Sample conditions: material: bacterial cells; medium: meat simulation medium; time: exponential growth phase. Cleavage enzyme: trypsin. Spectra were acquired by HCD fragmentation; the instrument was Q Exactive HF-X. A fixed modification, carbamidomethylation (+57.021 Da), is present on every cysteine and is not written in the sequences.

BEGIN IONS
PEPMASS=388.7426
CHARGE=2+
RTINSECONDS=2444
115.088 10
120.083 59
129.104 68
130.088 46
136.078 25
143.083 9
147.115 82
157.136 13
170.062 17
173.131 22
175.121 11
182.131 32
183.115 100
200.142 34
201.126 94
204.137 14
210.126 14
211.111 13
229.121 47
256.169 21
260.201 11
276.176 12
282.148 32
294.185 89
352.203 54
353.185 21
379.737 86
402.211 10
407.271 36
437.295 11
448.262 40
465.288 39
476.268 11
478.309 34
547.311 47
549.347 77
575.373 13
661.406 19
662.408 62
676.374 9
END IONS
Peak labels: y1 147.12; y2 294.19; y3 407.27; y4 478.31; y5 549.35; y1-H2O 129.10; y1-NH3 130.09; y2-H2O 276.18; b2-H2O 210.13; b2-NH3 211.11; b3-NH3 282.15; b4-H2O 352.20; b4-NH3 353.19; b5-H2O 465.29; a2 200.14; precursor-H2O++ 379.74; int AA-CO 115.09; int AA 143.08; int AAI 256.17; imm F 120.08
Assignment: QVAAIFK, probability 0.99
Modified residues: none
Molecular formula: C37H61N9O9
Theoretical neutral mass: 775.4592 Da
Backbone bonds with an ion: 5 of 6
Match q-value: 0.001